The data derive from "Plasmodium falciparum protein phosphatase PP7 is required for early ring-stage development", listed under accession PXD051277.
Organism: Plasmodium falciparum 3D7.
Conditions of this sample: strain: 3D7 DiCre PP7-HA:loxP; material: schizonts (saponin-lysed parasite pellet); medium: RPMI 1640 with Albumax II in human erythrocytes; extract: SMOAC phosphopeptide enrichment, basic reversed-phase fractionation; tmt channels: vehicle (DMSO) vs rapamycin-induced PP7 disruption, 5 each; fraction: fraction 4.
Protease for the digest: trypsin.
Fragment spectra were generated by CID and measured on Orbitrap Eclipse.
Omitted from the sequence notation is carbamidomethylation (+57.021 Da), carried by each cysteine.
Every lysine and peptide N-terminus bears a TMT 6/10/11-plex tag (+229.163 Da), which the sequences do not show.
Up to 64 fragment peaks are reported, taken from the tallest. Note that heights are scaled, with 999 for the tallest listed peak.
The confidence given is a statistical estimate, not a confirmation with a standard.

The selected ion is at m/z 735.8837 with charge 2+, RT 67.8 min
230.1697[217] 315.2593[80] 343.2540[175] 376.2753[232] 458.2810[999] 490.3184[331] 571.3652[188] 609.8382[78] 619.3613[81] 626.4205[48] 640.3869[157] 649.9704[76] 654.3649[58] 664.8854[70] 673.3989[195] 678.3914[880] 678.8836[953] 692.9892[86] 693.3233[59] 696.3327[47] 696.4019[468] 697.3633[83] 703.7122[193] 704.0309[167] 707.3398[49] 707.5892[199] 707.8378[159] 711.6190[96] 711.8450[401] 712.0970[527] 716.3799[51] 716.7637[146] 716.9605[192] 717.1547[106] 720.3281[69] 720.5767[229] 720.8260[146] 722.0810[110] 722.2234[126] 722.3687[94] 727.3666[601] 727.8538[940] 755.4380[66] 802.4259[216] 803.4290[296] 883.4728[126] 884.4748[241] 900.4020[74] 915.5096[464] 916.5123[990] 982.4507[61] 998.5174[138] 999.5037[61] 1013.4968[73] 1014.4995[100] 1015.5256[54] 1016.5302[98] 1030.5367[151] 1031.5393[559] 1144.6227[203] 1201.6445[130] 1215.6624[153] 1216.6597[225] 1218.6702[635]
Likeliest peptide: LDIS[Phospho]NENK
P(correct): 0.99
Other candidates: nothing close
Error: -0.3 ppm
Matched intensity: 27%
Cleavages seen: 6 of 7
Protein's organism: Plasmodium falciparum
Observed mass: 1469.753 Da
Matched peaks:
230.1697[217](intact tag) 315.2593[80](a1) 343.2540[175](b1) 376.2753[232](y1) 458.2810[999](b2) 490.3184[331](y2) 571.3652[188](b3) 609.8382[78](n/a) 619.3613[81](y3) 626.4205[48](n/a) 640.3869[157](b4-H3PO4) 649.9704[76](n/a) 654.3649[58](n/a) 664.8854[70](n/a) 673.3989[195](n/a) 678.3914[880](n/a) 678.8836[953](n/a) 692.9892[86](n/a) 693.3233[59](n/a) 696.3327[47](n/a) 696.4019[468](n/a) 697.3633[83](n/a) 703.7122[193](n/a) 704.0309[167](n/a) 707.3398[49](n/a) 707.5892[199](n/a) 707.8378[159](n/a) 711.6190[96](n/a) 711.8450[401](n/a) 712.0970[527](n/a) 716.3799[51](y4-NH3) 716.7637[146](n/a) 716.9605[192](n/a) 717.1547[106](n/a) 720.3281[69](n/a) 720.5767[229](n/a) 720.8260[146](n/a) 722.0810[110](n/a) 722.2234[126](n/a) 722.3687[94](n/a) 727.3666[601](p-NH3^2) 727.8538[940](n/a) 755.4380[66](n/a) 802.4259[216](y5-H3PO4) 803.4290[296](n/a) 883.4728[126](b6-H3PO4) 884.4748[241](n/a) 900.4020[74](y5) 915.5096[464](y6-H3PO4) 916.5123[990](n/a) 982.4507[61](n/a) 998.5174[138](n/a) 999.5037[61](n/a) 1013.4968[73](n/a) 1014.4995[100](n/a) 1015.5256[54](n/a) 1016.5302[98](n/a) 1030.5367[151](y7-H3PO4) 1031.5393[559](n/a) 1144.6227[203](n/a) 1201.6445[130](n/a) 1215.6624[153](n/a) 1216.6597[225](n/a) 1218.6702[635](n/a)